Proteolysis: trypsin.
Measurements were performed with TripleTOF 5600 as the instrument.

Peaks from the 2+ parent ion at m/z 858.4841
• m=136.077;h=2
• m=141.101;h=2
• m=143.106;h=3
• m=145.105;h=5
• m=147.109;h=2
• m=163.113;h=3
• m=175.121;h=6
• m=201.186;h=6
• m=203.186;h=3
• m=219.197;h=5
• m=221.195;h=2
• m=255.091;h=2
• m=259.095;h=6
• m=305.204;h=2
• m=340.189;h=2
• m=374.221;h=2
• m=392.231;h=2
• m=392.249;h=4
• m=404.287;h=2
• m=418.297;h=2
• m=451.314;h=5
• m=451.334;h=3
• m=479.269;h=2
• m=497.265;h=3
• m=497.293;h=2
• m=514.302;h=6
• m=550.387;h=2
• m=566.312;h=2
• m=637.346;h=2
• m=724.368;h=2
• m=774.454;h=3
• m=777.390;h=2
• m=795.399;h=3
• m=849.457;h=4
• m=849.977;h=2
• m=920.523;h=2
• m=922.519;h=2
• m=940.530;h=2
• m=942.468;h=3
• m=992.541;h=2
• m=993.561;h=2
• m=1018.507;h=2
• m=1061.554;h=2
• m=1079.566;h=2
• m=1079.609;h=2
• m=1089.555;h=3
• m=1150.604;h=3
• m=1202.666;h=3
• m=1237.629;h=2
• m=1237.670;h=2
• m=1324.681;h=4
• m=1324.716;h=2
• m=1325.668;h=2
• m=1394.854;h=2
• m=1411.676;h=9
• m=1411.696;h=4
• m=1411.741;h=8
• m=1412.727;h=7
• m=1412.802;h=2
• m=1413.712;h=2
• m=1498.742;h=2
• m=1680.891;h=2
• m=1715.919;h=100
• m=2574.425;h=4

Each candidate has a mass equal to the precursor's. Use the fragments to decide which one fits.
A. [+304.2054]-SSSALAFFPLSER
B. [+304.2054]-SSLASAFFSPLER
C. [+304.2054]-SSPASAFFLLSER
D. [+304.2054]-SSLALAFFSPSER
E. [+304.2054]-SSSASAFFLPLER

It is E, [+304.2054]-SSSASAFFLPLER.

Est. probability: 0.99
Fragment ions:
mz,ion
175.12,y(1)
392.25,b(1)
479.27,b(2)
497.27,y(4)-17
514.30,y(4)
566.31,b(3)
637.35,b(4)
724.37,b(5)
774.45,y(6)
777.39,b(6)-18
849.46,parent-18(2+)
942.47,b(7)
992.54,y(8)
1061.55,a(8)
1079.61,y(9)
1089.56,b(8)
1150.60,y(10)
1237.67,y(11)
1324.68,y(12)